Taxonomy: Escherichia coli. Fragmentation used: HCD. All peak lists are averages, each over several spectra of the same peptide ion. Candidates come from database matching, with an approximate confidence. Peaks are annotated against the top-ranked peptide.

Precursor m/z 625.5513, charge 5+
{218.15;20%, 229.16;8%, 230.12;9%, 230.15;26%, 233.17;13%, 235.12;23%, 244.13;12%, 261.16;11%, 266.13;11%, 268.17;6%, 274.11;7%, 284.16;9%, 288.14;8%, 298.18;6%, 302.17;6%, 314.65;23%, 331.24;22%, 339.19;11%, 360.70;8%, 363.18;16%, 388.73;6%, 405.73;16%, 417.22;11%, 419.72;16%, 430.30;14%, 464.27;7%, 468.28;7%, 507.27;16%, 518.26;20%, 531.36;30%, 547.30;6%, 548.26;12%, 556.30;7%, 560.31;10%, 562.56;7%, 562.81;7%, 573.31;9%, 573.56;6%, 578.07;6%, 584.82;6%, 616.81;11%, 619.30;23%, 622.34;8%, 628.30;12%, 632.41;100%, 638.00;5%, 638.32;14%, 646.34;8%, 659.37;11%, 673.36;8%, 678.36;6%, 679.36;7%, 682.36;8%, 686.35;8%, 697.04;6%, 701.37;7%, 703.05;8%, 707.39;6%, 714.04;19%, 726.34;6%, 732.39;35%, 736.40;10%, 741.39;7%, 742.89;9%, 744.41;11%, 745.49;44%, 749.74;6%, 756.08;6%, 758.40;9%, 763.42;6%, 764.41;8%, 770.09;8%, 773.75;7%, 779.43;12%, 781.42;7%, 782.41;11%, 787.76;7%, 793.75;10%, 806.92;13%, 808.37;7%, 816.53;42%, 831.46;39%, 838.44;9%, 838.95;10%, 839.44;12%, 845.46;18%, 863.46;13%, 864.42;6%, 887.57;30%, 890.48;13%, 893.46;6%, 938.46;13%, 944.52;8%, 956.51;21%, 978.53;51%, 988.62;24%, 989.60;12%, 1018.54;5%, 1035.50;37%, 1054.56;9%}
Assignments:
- 218.15: y2 +AK
- 331.24: y3 +L
- 430.30: y4 +V
- 531.36: y5 +T
- 632.41: y6 +T
- 745.49: y7 +I
- 816.53: y8 +A
- 887.57: y9 +A
- 988.62: y10 +T
- 560.31: y27^5
- 230.15: b2 +TK
- 464.27: b4 +PH
- 339.19: b6++ +VN
- 388.73: b7++ +V
- 770.09: b22+++
- 793.75: b23+++ +A
- 831.46: b24+++ +I
- 659.37: b6-H2O
- 741.39: b14-NH3++
- 838.44: b16-NH3++
- 244.13: TAA internal
- 284.16: TTV-H2O internal
- 302.17: TTV internal
- 547.30: PHVNV internal
- 838.95: b16-NH3++ M+1
- 839.44: b16-NH3++ M+2
Matches:
1. TKPHVNVGT[Carbamyl]IGHVDHGKTTLTAAITTVLAK (90%)
PTMs: carbamylation on T9
Formula: C137H231N41O42